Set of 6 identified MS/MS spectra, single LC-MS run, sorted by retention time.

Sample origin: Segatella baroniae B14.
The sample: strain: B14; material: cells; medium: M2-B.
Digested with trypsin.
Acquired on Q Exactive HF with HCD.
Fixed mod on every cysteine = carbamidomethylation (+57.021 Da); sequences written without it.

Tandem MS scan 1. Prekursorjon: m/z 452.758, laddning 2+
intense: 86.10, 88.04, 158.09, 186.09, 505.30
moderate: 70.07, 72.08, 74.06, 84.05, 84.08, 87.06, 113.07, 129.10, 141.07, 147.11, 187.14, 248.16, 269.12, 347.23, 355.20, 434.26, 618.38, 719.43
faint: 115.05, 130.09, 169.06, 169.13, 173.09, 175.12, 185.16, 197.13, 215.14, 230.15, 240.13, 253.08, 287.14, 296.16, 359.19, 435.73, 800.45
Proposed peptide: NATIASVTK, 99%
Elemental formula: C38H69N11O14
Matched intensity: 77%
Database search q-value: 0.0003
Fragment annotation:
72.08  imm(V)
74.06  imm(T)
84.08  imm(K-NH3)
86.10  imm(L/I)
87.06  a1
129.10  y1-H2O
130.09  y1-NH3
147.11  y1
158.09  a2
169.06  b2-NH3
173.09  AT internal
186.09  b2
187.14  TI-CO internal
197.13  TI-H2O internal
215.14  TI internal
230.15  y2-H2O
248.16  y2
269.12  b3-H2O
287.14  b3
347.23  y3
359.19  ASVT internal
434.26  y4
505.30  y5
618.38  y6
719.43  y7

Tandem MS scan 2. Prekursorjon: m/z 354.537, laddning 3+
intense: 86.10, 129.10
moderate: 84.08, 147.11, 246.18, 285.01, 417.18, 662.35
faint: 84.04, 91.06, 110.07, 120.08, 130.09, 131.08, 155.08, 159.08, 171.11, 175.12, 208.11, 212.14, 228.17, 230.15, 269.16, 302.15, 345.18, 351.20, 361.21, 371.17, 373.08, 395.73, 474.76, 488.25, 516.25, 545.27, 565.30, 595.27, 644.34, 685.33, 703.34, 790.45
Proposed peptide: IGTKPGFDVK, 99%
Elemental formula: C49H80N12O14
Matched intensity: 86%
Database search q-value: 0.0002
Fragment annotation:
84.08  imm(K-NH3)
86.10  imm(L/I)
120.08  imm(F)
129.10  y1-H2O
130.09  y1-NH3
131.08  GT-CO internal
147.11  y1
155.08  PG internal
159.08  GT internal
171.11  b2
212.14  TK-H2O internal
228.17  y2-H2O
230.15  TK internal
246.18  y2
302.15  PGF internal
351.20  b7++
361.21  y3
395.73  y7++
417.18  PGFD internal
474.76  y9++
516.25  PGFDV internal
565.30  y5
644.34  y6-H2O
662.35  y6
790.45  y7

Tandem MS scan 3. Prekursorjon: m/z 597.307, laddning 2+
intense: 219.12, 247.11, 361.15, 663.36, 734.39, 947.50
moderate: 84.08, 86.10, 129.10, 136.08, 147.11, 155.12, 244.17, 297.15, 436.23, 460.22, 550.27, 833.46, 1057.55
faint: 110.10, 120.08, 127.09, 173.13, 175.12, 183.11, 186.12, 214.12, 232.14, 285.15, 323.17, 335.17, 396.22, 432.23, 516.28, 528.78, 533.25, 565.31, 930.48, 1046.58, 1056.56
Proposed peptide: M[+15.9949]VNVAINGFGR, 99%
Elemental formula: C51H84N16O15S
Matched intensity: 77%
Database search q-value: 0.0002
Fragment annotation:
86.10  imm(L/I)
120.08  imm(F)
175.12  y1
183.11  b2-CH4SO
186.12  VN-CO internal
214.12  VN internal
219.12  a2
232.14  y2
247.11  b2
285.15  NVA internal
297.15  b3-CH4SO
361.15  b3
396.22  b4-CH4SO
436.23  y4
460.22  b4
533.25  y5-NH3
550.27  y5
565.31  precursor-CH4SO++
663.36  y6
734.39  y7
833.46  y8
930.48  y9-NH3
947.50  y9
1046.58  y10

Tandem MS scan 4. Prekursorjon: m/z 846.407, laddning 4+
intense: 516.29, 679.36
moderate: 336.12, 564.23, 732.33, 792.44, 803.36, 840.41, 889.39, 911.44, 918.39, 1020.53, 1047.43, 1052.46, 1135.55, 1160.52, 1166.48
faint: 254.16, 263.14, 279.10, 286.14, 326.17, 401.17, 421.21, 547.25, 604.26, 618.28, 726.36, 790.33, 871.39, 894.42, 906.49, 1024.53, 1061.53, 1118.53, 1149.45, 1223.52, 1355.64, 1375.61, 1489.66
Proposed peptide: TPDVEALNALNQSQLDALNSQLEDANAENER, 90%
Elemental formula: C138H224N42O57
Matched intensity: 29%
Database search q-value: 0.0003
Fragment annotation:
286.14  a3
547.25  y4
618.28  y5
726.36  b7
732.33  y6
803.36  y7
840.41  b8
894.42  b9-NH3
911.44  b9
918.39  y8
1024.53  b10
1047.43  y9
1160.52  y10
1375.61  y12
1489.66  y13

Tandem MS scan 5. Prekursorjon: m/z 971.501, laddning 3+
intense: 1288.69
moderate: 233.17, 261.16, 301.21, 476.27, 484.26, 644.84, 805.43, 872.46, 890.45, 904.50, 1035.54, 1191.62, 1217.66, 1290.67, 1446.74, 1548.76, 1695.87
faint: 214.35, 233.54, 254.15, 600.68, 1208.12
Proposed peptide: FLSQPFAVAEQFTGTPGVMVSIEDTIK, 90%
Elemental formula: C133H206N30O41S
Matched intensity: 71%
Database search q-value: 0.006
Fragment annotation:
233.17  a2
254.15  PGV internal
261.16  b2
476.27  y4
484.26  PGVMV internal
644.84  y12++
805.43  y7
872.46  b8-H2O
904.50  y8
1035.54  y9
1191.62  y11
1288.69  y12
1446.74  y14

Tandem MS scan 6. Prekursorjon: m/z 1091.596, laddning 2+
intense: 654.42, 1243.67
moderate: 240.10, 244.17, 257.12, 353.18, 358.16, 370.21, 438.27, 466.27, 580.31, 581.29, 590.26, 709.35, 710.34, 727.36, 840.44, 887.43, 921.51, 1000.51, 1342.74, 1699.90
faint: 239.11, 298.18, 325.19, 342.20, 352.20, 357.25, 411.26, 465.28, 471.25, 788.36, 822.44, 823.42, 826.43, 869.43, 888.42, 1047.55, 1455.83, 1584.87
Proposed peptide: QQLIDELVPVMFDPTVLPK, 99%
Elemental formula: C101H164N22O29S
Matched intensity: 86%
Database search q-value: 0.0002
Fragment annotation:
239.11  b2-H2O
240.10  b2-NH3
244.17  y2
257.12  b2
298.18  PTV internal
342.20  LID internal
352.20  b3-H2O
353.18  b3-NH3
357.25  y3
358.16  IDE internal
370.21  b3
411.26  PTVL internal
465.28  b4-H2O
466.27  b4-NH3
471.25  LIDE internal
580.31  b5-H2O
581.29  b5-NH3
590.26  PVMFD internal
654.42  y6
709.35  b6-H2O
710.34  b6-NH3
727.36  b6
822.44  b7-H2O
823.42  b7-NH3
840.44  b7
921.51  b8-H2O
1047.55  y9
1243.67  y11
1342.74  y12
1455.83  y13
1584.87  y14
1699.90  y15